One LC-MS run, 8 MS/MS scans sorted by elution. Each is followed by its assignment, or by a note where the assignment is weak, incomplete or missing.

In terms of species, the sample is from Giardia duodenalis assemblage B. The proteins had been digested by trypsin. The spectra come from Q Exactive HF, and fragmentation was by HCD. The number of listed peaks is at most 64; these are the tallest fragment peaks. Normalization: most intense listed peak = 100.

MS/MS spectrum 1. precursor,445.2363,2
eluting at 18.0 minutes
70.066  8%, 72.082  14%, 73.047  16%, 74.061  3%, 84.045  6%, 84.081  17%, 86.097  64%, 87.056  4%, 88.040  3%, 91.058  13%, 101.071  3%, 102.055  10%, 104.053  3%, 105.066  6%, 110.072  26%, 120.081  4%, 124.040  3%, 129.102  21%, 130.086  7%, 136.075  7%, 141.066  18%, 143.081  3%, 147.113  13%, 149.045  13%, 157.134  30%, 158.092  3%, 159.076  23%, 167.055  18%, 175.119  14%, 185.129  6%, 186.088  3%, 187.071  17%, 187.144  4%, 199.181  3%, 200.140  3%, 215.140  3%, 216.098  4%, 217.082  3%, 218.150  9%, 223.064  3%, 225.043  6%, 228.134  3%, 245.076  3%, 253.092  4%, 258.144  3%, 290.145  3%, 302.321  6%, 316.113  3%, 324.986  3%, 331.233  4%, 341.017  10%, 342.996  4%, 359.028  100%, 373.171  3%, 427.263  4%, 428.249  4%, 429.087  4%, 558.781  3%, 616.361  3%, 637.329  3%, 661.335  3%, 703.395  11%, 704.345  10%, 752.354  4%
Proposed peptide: GESGDILAK, medium
Fragment assignments:
70.066  8% "?", 72.082  14% "?", 73.047  16% "?", 74.061  3% "?", 84.045  6% "immonium E-18", 84.081  17% "immonium K-17", 86.097  64% "immonium L/I", 87.056  4% "?", 88.040  3% "immonium D", 91.058  13% "?", 101.071  3% "?", 102.055  10% "immonium E", 104.053  3% "?", 105.066  6% "?", 110.072  26% "?", 120.081  4% "?", 124.040  3% "?", 129.102  21% "y1-18", 130.086  7% "y1-17", 136.075  7% "?", 141.066  18% "?", 143.081  3% "?", 147.113  13% "y1", 149.045  13% "?", 157.134  30% "?", 158.092  3% "?", 159.076  23% "a2", 167.055  18% "?", 175.119  14% "?", 185.129  6% "?", 186.088  3% "?", 187.071  17% "b2", 187.144  4% "?", 199.181  3% "?", 200.140  3% "y2-18", 215.140  3% "?", 216.098  4% "?", 217.082  3% "?", 218.150  9% "y2", 223.064  3% "?", 225.043  6% "?", 228.134  3% "?", 245.076  3% "?", 253.092  4% "?", 258.144  3% "?", 290.145  3% "?", 302.321  6% "?", 316.113  3% "?", 324.986  3% "?", 331.233  4% "y3", 341.017  10% "?", 342.996  4% "?", 359.028  100% "?", 373.171  3% "internal SGDI", 427.263  4% "?", 428.249  4% "?", 429.087  4% "?", 558.781  3% "?", 616.361  3% "y6", 637.329  3% "?", 661.335  3% "?", 703.395  11% "y7", 704.345  10% "?", 752.354  4% "?"

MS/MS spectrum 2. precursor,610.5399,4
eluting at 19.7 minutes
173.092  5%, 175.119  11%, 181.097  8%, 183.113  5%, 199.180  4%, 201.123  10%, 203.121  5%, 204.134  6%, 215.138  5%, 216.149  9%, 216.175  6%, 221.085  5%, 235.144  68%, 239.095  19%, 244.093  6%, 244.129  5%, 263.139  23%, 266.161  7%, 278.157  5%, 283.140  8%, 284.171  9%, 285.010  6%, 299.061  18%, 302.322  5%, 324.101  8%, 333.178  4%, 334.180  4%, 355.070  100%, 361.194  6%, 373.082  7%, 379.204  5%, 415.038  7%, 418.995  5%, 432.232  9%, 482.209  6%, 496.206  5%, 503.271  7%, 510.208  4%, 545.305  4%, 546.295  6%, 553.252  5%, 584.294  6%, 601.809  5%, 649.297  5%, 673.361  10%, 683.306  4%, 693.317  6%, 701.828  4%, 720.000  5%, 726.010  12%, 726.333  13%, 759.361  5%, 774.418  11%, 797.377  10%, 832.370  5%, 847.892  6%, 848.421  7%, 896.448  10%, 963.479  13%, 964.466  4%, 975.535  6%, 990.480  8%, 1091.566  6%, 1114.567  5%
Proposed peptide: none found

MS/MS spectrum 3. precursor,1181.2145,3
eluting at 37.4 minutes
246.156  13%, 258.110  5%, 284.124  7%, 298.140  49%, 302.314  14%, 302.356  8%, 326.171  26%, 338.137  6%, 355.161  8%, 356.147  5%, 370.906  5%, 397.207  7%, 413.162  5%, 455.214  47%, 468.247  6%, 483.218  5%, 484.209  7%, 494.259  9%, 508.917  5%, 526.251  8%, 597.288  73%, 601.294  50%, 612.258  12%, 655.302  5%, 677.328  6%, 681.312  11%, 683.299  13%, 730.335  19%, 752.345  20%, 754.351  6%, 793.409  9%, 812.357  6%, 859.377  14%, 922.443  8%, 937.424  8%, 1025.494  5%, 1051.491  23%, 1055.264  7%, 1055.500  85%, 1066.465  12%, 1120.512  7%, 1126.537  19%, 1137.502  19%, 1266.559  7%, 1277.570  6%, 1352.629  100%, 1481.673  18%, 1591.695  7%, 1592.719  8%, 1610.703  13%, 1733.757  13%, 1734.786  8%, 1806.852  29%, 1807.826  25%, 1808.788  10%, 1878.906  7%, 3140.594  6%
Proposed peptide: unknown

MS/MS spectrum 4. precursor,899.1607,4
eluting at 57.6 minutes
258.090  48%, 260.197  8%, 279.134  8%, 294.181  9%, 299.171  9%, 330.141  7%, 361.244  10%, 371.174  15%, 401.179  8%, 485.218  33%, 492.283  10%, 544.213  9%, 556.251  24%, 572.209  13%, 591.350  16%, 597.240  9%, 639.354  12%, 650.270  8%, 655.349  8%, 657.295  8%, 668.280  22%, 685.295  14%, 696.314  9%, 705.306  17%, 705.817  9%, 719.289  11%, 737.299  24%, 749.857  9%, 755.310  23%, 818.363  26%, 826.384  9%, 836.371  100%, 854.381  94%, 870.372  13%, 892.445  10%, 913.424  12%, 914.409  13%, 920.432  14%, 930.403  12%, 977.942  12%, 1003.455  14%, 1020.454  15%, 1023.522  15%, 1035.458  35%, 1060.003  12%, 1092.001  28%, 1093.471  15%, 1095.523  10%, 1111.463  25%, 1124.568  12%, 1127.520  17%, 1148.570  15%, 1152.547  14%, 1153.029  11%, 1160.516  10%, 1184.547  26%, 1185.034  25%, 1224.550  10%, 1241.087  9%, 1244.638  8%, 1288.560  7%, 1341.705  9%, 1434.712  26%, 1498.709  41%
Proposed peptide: none found
Several fragments fit a peptide of similar m/z: EMAQHASVPC(cam)INALDDFGHPLQM(ox)VC(cam)DFMTIK/4 at m/z 898.66, with y2 260.197, y3 361.244, y4 492.283, y5 639.354, b6 668.280, b7 755.310, b8 854.381, y7 914.409, b10 1111.463, y9 1160.516, b11 1224.550, y12 1498.709

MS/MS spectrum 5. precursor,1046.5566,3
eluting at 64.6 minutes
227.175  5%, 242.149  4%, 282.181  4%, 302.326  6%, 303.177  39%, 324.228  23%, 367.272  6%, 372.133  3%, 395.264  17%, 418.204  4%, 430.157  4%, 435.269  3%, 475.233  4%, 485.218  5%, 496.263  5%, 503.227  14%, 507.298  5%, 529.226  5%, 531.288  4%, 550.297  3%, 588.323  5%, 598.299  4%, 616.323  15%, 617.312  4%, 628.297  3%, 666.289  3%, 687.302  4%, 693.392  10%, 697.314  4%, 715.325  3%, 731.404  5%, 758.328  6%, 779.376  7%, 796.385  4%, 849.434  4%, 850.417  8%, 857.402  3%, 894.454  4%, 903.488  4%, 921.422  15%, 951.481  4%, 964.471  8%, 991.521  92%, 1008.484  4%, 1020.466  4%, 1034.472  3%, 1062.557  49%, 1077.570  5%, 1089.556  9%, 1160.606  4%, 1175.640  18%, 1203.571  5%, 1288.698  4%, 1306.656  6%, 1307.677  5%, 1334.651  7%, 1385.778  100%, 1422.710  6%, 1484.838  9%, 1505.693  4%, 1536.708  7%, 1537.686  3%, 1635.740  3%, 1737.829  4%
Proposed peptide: GC(cam)TALIYAASVRDADVVPLLASYSILDQR, fairly high
Chemical formula: C138H225N37O44S
Calculated monoisotopic mass: 3136.6227 Da
Precursor mass error: +8.1 ppm
From protein: Coiled-coil protein (QR46_1836, A0A132NVP5)
Fragment assignments:
227.175  5% "?", 242.149  4% "?", 282.181  4% "?", 302.326  6% "?", 303.177  39% "y2", 324.228  23% "internal PLL", 367.272  6% "?", 372.133  3% "b4-18", 395.264  17% "internal PLLA", 418.204  4% "y3", 430.157  4% "?", 435.269  3% "?", 475.233  4% "a5", 485.218  5% "b5-18", 496.263  5% "?", 503.227  14% "b5", 507.298  5% "?", 529.226  5% "?", 531.288  4% "y4", 550.297  3% "?", 588.323  5% "?", 598.299  4% "b6-18", 616.323  15% "?", 617.312  4% "?", 628.297  3% "?", 666.289  3% "?", 687.302  4% "?", 693.392  10% "?", 697.314  4% "?", 715.325  3% "?", 731.404  5% "y6", 758.328  6% "?", 779.376  7% "b7", 796.385  4% "?", 849.434  4% "?", 850.417  8% "b8", 857.402  3% "?", 894.454  4% "?", 903.488  4% "?", 921.422  15% "?", 951.481  4% "?", 964.471  8% "y8-17", 991.521  92% "?", 1008.484  4% "b10", 1020.466  4% "?", 1034.472  3% "?", 1062.557  49% "?", 1077.570  5% "?", 1089.556  9% "?", 1160.606  4% "?", 1175.640  18% "?", 1203.571  5% "?", 1288.698  4% "?", 1306.656  6% "?", 1307.677  5% "?", 1334.651  7% "?", 1385.778  100% "?", 1422.710  6% "?", 1484.838  9% "?", 1505.693  4% "?", 1536.708  7% "?", 1537.686  3% "?", 1635.740  3% "?", 1737.829  4% "?"

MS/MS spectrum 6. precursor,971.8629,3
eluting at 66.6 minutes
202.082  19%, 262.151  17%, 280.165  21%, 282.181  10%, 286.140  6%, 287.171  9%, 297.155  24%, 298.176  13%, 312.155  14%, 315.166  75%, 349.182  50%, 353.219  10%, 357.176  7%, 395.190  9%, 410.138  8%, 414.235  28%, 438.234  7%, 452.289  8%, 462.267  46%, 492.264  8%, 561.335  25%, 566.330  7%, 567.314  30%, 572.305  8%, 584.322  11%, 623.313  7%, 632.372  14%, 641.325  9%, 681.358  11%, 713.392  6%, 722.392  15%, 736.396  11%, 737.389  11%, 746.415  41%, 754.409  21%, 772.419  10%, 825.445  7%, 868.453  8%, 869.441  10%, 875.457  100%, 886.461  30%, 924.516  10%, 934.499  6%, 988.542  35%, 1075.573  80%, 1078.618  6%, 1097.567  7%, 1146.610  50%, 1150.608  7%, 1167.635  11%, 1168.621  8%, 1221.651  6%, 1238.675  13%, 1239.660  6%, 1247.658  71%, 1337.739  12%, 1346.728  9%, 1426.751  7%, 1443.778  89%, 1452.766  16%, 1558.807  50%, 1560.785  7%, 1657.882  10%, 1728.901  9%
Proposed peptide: not identified

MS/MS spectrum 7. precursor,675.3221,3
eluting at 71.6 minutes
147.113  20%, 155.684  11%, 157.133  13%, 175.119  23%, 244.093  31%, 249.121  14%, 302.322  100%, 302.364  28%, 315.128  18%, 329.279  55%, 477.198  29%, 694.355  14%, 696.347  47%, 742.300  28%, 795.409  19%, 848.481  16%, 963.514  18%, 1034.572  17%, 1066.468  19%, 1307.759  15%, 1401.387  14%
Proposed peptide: MHEFHAEALYVGYVMAR, fairly high
Chemical formula: C92H134N24O24S2
Calculated monoisotopic mass: 2022.9444 Da
Precursor mass error: +0.0 ppm
From protein: Xaa-Pro dipeptidase (QR46_0321, A0A132NZV2)
Fragment assignments:
147.113  20% "?", 155.684  11% "?", 157.133  13% "?", 175.119  23% "y1", 244.093  31% "?", 249.121  14% "?", 302.322  100% "?", 302.364  28% "?", 315.128  18% "?", 329.279  55% "?", 477.198  29% "b8(2+)", 694.355  14% "?", 696.347  47% "y6", 742.300  28% "?", 795.409  19% "y7", 848.481  16% "?", 963.514  18% "?", 1034.572  17% "?", 1066.468  19% "b9", 1307.759  15% "?", 1401.387  14% "?"

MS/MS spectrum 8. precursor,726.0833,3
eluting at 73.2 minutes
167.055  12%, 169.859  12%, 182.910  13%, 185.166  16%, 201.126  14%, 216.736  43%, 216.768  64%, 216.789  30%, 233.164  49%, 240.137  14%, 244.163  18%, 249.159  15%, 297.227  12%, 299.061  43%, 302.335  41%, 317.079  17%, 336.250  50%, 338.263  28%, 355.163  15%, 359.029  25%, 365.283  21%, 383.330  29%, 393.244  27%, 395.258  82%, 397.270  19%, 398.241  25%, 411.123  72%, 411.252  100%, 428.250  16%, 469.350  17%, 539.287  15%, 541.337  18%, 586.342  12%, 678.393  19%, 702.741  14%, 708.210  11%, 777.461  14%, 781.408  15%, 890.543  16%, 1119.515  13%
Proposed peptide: not identified